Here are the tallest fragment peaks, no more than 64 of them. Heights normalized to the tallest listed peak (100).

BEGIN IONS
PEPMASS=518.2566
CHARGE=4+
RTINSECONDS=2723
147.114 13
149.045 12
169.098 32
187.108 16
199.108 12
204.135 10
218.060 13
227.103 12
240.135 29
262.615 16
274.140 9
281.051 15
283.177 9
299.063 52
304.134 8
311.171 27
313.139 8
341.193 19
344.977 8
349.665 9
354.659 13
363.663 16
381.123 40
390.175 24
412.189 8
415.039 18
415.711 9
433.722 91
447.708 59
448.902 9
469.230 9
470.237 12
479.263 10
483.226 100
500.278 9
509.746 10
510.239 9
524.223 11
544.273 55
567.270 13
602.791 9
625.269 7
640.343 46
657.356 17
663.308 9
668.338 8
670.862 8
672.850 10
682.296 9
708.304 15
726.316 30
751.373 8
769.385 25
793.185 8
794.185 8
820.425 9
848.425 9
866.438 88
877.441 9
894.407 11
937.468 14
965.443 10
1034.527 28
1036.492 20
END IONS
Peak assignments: 483.226 = b9++, 433.722 = y8++, 866.438 = y8, 447.708 = b8++, 640.343 = y6, 169.098 = int PA, 726.316 = b6, 240.135 = int PAA, 1034.527 = y10, 311.171 = int PAAA, 769.385 = y7, 1036.492 = b10, 341.193 = y3, 262.615 = b4++, 187.108 = y2-NH3, 363.663 = b6++, 708.304 = b6-H2O, 937.468 = y9, 147.114 = y1, 354.659 = b6-H2O++, 567.270 = b11++, 199.108 = int TP, 227.103 = int PQ(deam), 470.237 = y4, 894.407 = b8, 524.223 = b4, 479.263 = int PAAAPA, 204.135 = y2, 965.443 = b9, 672.850 = y14++, 602.791 = b12++, 663.308 = int PQ(deam)GLEH, 848.425 = y8-H2O, 448.902 = y14+++, 313.139 = b5++, 751.373 = y7-H2O, 304.134 = b5-H2O++, 412.189 = b7++, 625.269 = b5
Match: HRDDTTPAAAPAPQ(deam)GLEHGK
Match probability: 0.99
Modifications: deamidation on Q14 | Matched intensity: 70% | Bond coverage: 15 of 19 | Protein match: FAD-linked sulfhydryl oxidase ALR (Gfer, P56213) | Measured neutral mass: 2068.997 Da | Stretches of unproven order: H1-D4, G15-L16

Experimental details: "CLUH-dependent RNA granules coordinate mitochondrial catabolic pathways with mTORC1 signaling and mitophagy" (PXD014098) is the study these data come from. Sample species: Mus musculus. Conditions of this sample: material: primary hepatocytes; genotype: liver-specific Cluh knockout. Cleaved with trypsin. Tandem mass spectra were obtained on Q Exactive by means of HCD fragmentation.